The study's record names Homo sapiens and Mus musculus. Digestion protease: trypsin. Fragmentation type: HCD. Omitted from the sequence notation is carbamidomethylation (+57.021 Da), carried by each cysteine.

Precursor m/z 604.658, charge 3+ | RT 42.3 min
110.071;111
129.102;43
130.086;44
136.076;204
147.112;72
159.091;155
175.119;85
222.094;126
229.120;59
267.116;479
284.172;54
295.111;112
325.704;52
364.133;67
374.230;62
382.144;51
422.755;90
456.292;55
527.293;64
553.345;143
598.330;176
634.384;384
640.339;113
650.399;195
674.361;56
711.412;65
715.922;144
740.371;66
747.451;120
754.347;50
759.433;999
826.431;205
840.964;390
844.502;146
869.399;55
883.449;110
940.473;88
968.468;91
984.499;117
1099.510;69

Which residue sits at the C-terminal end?
R, that is, arginine.

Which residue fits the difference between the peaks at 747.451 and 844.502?
Delta = 97.051; match: proline (P) (residue mass 97.053).

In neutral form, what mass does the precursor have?
Subtract 1.00728 from the m/z and multiply the result by 3: 1810.952 Da.

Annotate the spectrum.
y1 +R 175.119 | y4 +PIA 456.292 | y5 +P 553.345 | y6 +P 650.399 | y6^2 325.704 | y7 +P 747.451 | y7^2 374.230 | y8 +P 844.502 | y8^2 422.755 | y12^2 634.384 | y13^2 +Y 715.922 | y14^2 +S 759.433 | y15^2 +Y 840.964 | b2 +MY 295.111 | b3 +S 382.144 | b7 869.399 | b8 +V 968.468 | b3-18 364.133 | a2 267.116 | a8 940.473 | Y immonium 136.076

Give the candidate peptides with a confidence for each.
MYSYPARVPPPPPIAR
Estimated confidence: very strong, 99%

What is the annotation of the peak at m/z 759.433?
m/z 759.433 is identified as y14^2, representing the last 14 residues (SYPARVPPPPPIAR), charge 2+.